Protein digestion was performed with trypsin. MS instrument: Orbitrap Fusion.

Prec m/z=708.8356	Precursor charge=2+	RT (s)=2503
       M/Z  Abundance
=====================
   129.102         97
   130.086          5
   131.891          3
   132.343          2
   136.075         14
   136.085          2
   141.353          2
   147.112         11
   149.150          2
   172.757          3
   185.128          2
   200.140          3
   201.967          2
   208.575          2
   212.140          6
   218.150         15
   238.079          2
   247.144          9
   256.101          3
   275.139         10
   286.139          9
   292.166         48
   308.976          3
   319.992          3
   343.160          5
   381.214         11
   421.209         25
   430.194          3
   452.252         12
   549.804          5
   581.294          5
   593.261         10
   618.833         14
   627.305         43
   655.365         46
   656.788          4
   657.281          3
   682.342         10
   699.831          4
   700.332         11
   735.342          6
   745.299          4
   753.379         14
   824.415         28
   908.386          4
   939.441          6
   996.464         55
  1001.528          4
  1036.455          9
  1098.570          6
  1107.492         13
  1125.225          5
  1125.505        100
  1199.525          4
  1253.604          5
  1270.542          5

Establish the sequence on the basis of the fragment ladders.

Precursor m/z 708.8356 at 2+ works out to 1415.657 Da neutral mass.

y ladder as read from the C-terminus, with water plus a proton (19.018) as the base:
y1 147.112: +128.094 = K
y2 218.150: +71.038 = A
y3 381.214: +163.064 = Y
y4 452.252: +71.038 = A
y5 581.294: +129.042 = E
y6 682.342: +101.048 = T
y7 753.379: +71.037 = A
y8 824.415: +71.036 = A
y9 939.441: +115.026 = D
y10 996.464: +57.023 = G
y11 1125.505: +129.041 = E
y12 1253.604: +128.099 = K
Remaining mass between the last y ion and MH+: 163.06 = Y

From the N-terminus, the b series, with one proton (1.007) as its origin:
b2 292.166: +291.159 = possibly K + Y
b3 421.209: +129.043 = E
b5 593.261: +172.052 = possibly D + G
b 1036.455: +443.194 = an unassigned stretch
b 1199.525: +163.070 = Y
The last b ion falls 199.13 short of MH+ minus water, which corresponds to possibly A + K

Peptide matched to the spectrum: YKEGDAATEAYAK, computed mass 1415.657 Da.

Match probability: 99%
Marked peaks:
129.102: y(1)-H2O
130.086: y(1)-NH3
136.075: immonium Y
147.112: y(1)
200.140: y(2)-H2O
218.150: y(2)
275.139: b(2)-NH3
292.166: b(2)
381.214: y(3)
421.209: b(3)
430.194: int KEGD
452.252: y(4)
581.294: y(5)
593.261: b(5)
627.305: y(12)(2+)
682.342: y(6)
699.831: precursor-H2O(2+)
753.379: y(7)
824.415: y(8)
939.441: y(9)
996.464: y(10)
1036.455: b(10)
1107.492: y(11)-H2O
1125.505: y(11)
1199.525: b(11)
1253.604: y(12)